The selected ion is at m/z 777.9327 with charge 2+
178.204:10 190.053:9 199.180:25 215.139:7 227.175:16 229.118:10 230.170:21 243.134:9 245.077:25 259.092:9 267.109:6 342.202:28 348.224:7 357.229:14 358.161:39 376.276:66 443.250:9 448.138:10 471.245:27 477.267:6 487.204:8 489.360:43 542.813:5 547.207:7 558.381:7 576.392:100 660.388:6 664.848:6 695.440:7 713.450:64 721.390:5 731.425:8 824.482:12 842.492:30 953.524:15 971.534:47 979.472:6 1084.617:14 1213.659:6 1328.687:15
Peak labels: y1 +K[+229.1629] (376.276), y2 +I (489.360), y3 +S (576.392), y4 +H (713.450), y5 +E (842.492), y6 +E (971.534), y7 +I (1084.617), y7^2 (542.813), y8 +E (1213.659), y9 +D (1328.687), y9^2 (664.848), y10^2 +L (721.390), b2 +IL (227.175), b3 +D (342.202), b4 +E (471.245), b8 (979.472), y3-H2O (558.381), y4-H2O (695.440), y5-H2O (824.482), y6-H2O (953.524), y6-H2O^2 (477.267), a2 (199.180), a4 (443.250), int(EI-CO) (215.139), int(LD) (229.118), int(EI) (243.134), int(DE) (245.077), int(EE) (259.092), int(EH) (267.109), int(LDE) (358.161), int(DEIE) (487.204), cleaved tag (230.170)
Possible sequences:
- ILDEIEEHSIK[+229.1629] (confidence 99%)
Chemical formula: C66[13C]4H116N15[15N]O23
Intensity explained: 91%
Protein match: Septin-2 (Septin2, P42208)
Order not shown by the fragments: none

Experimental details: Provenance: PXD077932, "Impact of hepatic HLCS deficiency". The sample analysed here came from Mus musculus. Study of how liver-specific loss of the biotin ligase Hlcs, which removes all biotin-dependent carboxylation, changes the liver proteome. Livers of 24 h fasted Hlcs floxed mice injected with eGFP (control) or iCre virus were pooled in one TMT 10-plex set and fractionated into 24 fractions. Sample conditions: run type: fraction series; material: liver; genotype: Hlcs floxed; time: 24 h fasted; tmt mix: eGFP-injected control and iCre-injected Hlcs liver knockout; fraction: 21. Digestion protease: trypsin. Instrument and fragmentation method: Orbitrap Fusion Lumos, HCD.